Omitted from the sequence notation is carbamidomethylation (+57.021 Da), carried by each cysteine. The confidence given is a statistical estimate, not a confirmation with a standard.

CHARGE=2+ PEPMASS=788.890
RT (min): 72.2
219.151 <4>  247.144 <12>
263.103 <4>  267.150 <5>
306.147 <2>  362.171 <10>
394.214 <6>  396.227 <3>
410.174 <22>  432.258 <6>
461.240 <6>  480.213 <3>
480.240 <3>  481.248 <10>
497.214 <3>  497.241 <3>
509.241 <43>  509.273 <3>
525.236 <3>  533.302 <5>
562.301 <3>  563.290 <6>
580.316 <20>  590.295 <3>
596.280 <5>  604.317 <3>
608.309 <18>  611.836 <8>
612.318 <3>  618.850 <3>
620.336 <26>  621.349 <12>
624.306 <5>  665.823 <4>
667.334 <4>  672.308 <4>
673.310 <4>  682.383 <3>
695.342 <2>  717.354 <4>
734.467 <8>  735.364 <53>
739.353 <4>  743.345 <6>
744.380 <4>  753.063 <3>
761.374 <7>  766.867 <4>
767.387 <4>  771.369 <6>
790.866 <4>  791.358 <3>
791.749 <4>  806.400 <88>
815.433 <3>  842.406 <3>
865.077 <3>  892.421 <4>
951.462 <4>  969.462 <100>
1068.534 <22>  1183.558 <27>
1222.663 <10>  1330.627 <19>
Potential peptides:
1) VFFDVYADSTSLGR - 0.99
Intensity explained: 77%
Bonds covered: 10 of 13
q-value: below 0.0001
Neutral mass: 1575.765 Da
Order not fixed by the main ion series: S11-R14
Peak identities:
a2	219.151
b2	247.144
internal FD	263.103
internal FDV	362.171
b3	394.214
internal FFD	410.174
y4	432.258
a4	481.248
b4	509.241
internal FDVY	525.236
y5	533.302
a5	580.316
b5-H2O	590.295
b5	608.309
y6	620.336
y12 2+	665.823
y7-H2O	717.354
y7	735.364
y13 2+	739.353
b6	771.369
y8	806.400
b7	842.406
y9-H2O	951.462
y9	969.462
y10	1068.534
y11	1183.558
y12	1330.627

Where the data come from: The sample is from Adineta vaga. Experimental condition: material: whole animal soluble protein extract. The digest was prepared with trypsin. What were the spectra measured on? timsTOF Pro.